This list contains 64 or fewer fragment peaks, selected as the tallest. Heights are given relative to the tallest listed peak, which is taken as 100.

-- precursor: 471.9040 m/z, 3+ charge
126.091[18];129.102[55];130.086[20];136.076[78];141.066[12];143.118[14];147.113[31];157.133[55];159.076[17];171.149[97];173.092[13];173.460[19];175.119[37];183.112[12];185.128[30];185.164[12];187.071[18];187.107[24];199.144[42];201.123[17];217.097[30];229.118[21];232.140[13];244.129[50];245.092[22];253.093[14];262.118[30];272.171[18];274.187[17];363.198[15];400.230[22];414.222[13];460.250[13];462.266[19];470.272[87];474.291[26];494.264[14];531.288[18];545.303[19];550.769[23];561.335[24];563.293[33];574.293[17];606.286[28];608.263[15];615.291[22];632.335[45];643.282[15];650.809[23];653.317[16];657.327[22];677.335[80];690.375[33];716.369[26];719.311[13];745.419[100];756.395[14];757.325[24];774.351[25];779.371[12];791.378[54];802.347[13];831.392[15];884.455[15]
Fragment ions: a2 = 157.133; y1 = 175.119; y6 = 690.375; b2 = 185.128; y11-H2O^2 = 606.286; y5 = 561.335; y10^2 = 550.769; y12^2 = 650.809; y11^2 = 615.291; y4 = 462.266; y3 = 363.198; y8 = 884.455; y7^2 = 414.222
What it could be:
1) LAESEGHEVVTSR	0.99
Mods: none | Intensity explained: 19% | Bond coverage: 10 of 12 | Stretches of unproven order: S4-E5, T11-S12

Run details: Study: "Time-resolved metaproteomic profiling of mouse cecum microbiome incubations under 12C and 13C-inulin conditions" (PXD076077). Protease for the digest: trypsin. The measurements used Orbitrap Fusion as the mass spectrometer and HCD for fragmentation.